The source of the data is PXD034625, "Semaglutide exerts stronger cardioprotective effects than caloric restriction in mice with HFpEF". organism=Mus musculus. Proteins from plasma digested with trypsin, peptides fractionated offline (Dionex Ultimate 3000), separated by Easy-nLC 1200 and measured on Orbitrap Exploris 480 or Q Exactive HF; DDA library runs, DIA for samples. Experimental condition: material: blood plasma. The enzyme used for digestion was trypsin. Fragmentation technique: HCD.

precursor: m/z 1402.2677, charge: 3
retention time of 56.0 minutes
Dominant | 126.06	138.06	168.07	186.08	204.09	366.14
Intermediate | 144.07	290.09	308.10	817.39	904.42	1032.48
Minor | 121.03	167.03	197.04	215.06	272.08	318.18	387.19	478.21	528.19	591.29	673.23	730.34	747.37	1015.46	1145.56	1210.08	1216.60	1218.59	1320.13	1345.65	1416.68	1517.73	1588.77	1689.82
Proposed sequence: SLGEVN[Glycan:HexNAc4Hex4NeuGc1]FTATAEALQSPELC[Carbamidomethyl]GNK isolated at M+1 (prob. 90%)
PTMs: an N-glycan of composition HexNAc4Hex4NeuGc1 on N6 and carbamidomethylation on C20
Molecular formula: C170H275N33O87S
Bonds covered: 14 of 22
Organism: Mus musculus
Order not shown by the fragments: S1-E4, V5-F7, P17-E18, G21-K23
Identified fragments:
mz,ion
138.06,HexNAc fragment oxonium
144.07,HexNAc fragment oxonium
168.07,HexNAc-2H2O oxonium
186.08,HexNAc-H2O oxonium
204.09,HexNAc oxonium
290.09,NeuGc-H2O oxonium
308.10,NeuGc oxonium
318.18,y3
366.14,HexHexNAc oxonium
387.19,b4
478.21,y4
528.19,Hex2HexNAc oxonium
591.29,y5
730.34,b7-NH3
747.37,b7
817.39,y7
904.42,y8
1015.46,y9-NH3
1032.48,y9
1145.56,y10
1216.60,y11
1218.59,Y0(2+)
1320.13,Y1(2+)
1345.65,y12
1416.68,y13
1517.73,y14
1588.77,y15
1689.82,y16